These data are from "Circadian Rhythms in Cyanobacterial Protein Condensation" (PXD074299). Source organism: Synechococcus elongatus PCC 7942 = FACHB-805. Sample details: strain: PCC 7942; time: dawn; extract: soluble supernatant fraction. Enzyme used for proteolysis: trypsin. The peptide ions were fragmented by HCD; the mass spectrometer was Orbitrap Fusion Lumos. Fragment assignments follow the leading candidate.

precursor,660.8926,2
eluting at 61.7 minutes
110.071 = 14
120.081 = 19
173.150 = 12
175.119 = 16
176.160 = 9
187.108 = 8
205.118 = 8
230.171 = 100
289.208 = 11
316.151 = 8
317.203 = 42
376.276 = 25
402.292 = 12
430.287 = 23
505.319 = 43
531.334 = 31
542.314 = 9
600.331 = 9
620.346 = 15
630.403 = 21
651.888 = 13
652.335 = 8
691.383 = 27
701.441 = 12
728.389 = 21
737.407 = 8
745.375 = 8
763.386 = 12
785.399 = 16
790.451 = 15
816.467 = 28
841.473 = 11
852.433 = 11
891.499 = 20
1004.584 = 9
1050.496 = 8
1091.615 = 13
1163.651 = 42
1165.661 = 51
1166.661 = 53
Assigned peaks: 376.276 y1, 505.319 y2, 620.346 y3, 691.383 y4, 790.451 y5, 891.499 y6, 1004.584 y7, 317.203 b1, 430.287 b2, 531.334 b3, 630.403 b4, 701.441 b5, 816.467 b6, 289.208 a1, 402.292 a2, 651.888 parent-H2O++, 230.171 cleaved tag
Peptide matches:
1) (tmt)-SLTVADEK(tmt), 0.99
Modifications: a TMT 6/10/11-plex tag on the N-terminus and a TMT 6/10/11-plex tag on K8
Molecular formula: C52[13C]8H103N11[15N]2O19
Monoisotopic mass: 1319.7702 Da
Precursor error: +0.3 ppm
Intensity explained: 55%
Bond coverage: 7 of 7
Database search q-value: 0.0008
From protein: Chaperonin GroEL 2 (groEL2, Q5N3T6)
Location: 431-438
Organism: Synechococcus sp.
Specificity: one end was not made by the enzyme
Order not shown by the fragments: none